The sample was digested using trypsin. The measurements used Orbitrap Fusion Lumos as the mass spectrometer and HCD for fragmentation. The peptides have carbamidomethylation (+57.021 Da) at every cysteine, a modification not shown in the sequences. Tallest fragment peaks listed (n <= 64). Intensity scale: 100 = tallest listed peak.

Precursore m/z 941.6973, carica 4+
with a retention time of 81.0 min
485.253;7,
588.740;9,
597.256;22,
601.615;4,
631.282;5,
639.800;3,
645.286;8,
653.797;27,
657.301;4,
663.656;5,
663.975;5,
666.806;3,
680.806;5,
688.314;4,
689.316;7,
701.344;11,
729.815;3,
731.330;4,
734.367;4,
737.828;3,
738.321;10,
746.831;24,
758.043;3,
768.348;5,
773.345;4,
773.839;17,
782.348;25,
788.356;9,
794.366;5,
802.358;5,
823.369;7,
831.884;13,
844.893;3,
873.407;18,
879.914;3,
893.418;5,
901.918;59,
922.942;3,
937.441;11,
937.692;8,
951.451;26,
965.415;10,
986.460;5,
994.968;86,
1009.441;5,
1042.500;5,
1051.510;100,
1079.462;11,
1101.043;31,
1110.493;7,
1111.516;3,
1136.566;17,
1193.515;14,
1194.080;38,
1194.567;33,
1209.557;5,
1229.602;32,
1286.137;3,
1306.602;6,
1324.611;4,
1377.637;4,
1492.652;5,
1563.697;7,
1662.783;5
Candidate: GMVRDENYNNLADAVISVGGINHDVTSGAHGDYFR (99%)
Elemental formula: C160H243N49O55S
Calculated monoisotopic mass: 3762.7445 Da
Share of listed intensity explained: 92%
Bonds covered: 24 of 34
Precursor neutral mass: 3762.760 Da
Order not shown by the fragments: G1-E6, S27-A29, G31-D32, Y33-R35
Fragment annotation: 485.253 -> y3 | 588.740 -> b10-NH3(2+) | 597.256 -> b10(2+) | 601.615 -> y17(3+) | 645.286 -> b11-NH3(2+) | 653.797 -> b11(2+) | 657.301 -> y5 | 663.656 -> y19(3+) | 680.806 -> b12-NH3(2+) | 688.314 -> b6 | 689.316 -> b12(2+) | 701.344 -> y20(3+) | 731.330 -> y13(2+) | 734.367 -> y21(3+) | 737.828 -> b13-H2O(2+) | 738.321 -> b13-NH3(2+) | 746.831 -> b13(2+) | 758.043 -> y22(3+) | 773.345 -> b14-H2O(2+) | 773.839 -> b14-NH3(2+) | 782.348 -> b14(2+) | 788.356 -> y14(2+) | 794.366 -> y6 | 802.358 -> b7 | 823.369 -> b15-NH3(2+) | 831.884 -> b15(2+) | 844.893 -> y15(2+) | 873.407 -> y16(2+) | 879.914 -> b16-NH3(2+) | 901.918 -> y17(2+) | 922.942 -> b17-H2O(2+) | 937.441 -> p-NH3(4+) | 937.692 -> p-NH3(4+) isotope | 951.451 -> y18(2+) | 965.415 -> b8 | 986.460 -> y19-NH3(2+) | 994.968 -> y19(2+) | 1009.441 -> y9 | 1042.500 -> y20-H2O(2+) | 1051.510 -> y20(2+) | 1079.462 -> b9 | 1101.043 -> y21(2+) | 1110.493 -> y10 | 1136.566 -> y22(2+) | 1193.515 -> b10 | 1194.080 -> y23(2+) | 1209.557 -> y11 | 1229.602 -> y24(2+) | 1286.137 -> y25(2+) | 1306.602 -> b11 | 1324.611 -> y12 | 1377.637 -> b12 | 1492.652 -> b13 | 1563.697 -> b14 | 1662.783 -> b15